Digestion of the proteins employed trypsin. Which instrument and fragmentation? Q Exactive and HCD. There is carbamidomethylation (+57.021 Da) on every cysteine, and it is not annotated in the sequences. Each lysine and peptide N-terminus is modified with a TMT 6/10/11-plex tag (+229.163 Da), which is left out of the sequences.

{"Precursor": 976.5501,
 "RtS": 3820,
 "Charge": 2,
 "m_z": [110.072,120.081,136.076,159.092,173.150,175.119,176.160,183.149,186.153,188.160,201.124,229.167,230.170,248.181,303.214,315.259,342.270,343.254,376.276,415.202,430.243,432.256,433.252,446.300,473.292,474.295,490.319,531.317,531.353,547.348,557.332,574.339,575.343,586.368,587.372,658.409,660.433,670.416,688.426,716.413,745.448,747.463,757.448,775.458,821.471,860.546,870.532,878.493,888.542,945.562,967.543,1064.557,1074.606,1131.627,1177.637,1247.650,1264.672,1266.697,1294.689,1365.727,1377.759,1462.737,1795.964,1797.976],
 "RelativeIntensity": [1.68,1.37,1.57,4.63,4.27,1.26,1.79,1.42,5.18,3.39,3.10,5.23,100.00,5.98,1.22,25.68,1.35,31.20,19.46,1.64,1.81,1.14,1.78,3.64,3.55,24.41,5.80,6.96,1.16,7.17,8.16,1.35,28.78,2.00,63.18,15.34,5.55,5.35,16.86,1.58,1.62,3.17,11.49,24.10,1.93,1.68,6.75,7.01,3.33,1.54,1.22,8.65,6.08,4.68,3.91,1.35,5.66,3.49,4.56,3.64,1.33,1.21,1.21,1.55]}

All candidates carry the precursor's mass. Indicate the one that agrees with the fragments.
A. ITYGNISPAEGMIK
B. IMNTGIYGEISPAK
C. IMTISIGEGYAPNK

C, peptide IMTISIGEGYAPNK.

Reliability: 99%
Explained peaks: 136.08 -> immonium Y; 201.12 -> internal IS; 230.17 -> tag ion; 315.26 -> a1; 343.25 -> b1; 376.28 -> y1; 446.30 -> a2; 473.29 -> y2-NH3; 474.30 -> b2; 490.32 -> y2; 547.35 -> a3; 557.33 -> b3-H2O; 575.34 -> b3; 587.37 -> y3; 658.41 -> y4; 660.43 -> a4; 670.42 -> b4-H2O; 688.43 -> b4; 747.46 -> a5; 757.45 -> b5-H2O; 775.46 -> b5; 821.47 -> y5; 860.55 -> a6; 870.53 -> b6-H2O; 878.49 -> y6; 888.54 -> b6; 945.56 -> b7; 967.54 -> precursor-H2O(2+); 1064.56 -> y8; 1074.61 -> b8; 1131.63 -> b9; 1177.64 -> y9; 1247.65 -> y10-NH3; 1264.67 -> y10; 1266.70 -> a10; 1294.69 -> b10; 1365.73 -> b11; 1377.76 -> y11